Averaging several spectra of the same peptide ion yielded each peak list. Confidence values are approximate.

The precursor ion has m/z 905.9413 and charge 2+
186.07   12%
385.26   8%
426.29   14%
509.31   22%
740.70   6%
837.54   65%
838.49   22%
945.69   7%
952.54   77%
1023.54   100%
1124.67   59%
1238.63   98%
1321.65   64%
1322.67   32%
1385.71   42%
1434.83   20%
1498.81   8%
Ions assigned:
* 426.29 = b5
* 740.70 = y13-H2O++
* 837.54 = y7
* 838.49 = y7 isotope
* 952.54 = y8
* 1023.54 = y9
* 1124.67 = y10
* 1238.63 = y11
* 1385.71 = y12
* 1498.81 = y13
Putative peptide: AGLALM[+15.9949]NTADTYQQAAR
How sure: 90%
Mods: oxidation on M6 | Chemical formula: C75H123N23O27S | Theoretical neutral mass: 1809.8679 Da | Share of listed intensity explained: 75% | Bond coverage: 7 of 16

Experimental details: Species: Zea mays. The method of fragmentation was HCD. Expect fragment mass errors of up to 0.5 m/z.